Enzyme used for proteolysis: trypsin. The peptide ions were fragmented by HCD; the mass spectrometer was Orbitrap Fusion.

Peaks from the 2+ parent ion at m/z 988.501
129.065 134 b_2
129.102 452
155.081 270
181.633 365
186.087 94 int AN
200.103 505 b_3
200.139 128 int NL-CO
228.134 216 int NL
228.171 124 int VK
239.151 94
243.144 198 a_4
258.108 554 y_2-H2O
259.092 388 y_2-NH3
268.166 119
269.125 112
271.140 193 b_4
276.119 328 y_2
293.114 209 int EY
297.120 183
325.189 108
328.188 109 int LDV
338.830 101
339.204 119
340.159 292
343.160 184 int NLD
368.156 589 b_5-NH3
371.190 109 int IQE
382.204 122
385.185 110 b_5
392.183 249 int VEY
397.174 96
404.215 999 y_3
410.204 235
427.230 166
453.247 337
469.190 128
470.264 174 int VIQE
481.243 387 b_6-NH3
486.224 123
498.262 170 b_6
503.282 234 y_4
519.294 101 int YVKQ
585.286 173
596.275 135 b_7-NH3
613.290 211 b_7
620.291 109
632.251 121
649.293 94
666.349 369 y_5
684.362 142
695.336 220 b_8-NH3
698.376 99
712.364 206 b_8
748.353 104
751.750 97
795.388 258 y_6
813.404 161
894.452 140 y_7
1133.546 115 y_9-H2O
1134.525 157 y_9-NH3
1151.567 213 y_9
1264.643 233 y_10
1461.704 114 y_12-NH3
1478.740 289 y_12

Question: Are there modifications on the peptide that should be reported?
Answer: None.

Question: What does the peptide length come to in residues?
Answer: The peptide is 18 residues long.

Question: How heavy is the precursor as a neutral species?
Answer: In daltons, 1974.987, from (m/z − 1.00728) × 2.

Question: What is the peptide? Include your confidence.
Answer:
  AGAANLDVIQEVEYVKQE | 99%

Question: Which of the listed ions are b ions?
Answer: b2, b3, b4, b5, b6, b7 and b8.

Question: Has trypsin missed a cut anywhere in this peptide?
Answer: The number of missed sites is 1: after K16.

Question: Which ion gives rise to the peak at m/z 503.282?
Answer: You are looking at y_4 at m/z 503.282, which corresponds to the last 4 residues (VKQE), charge 1+.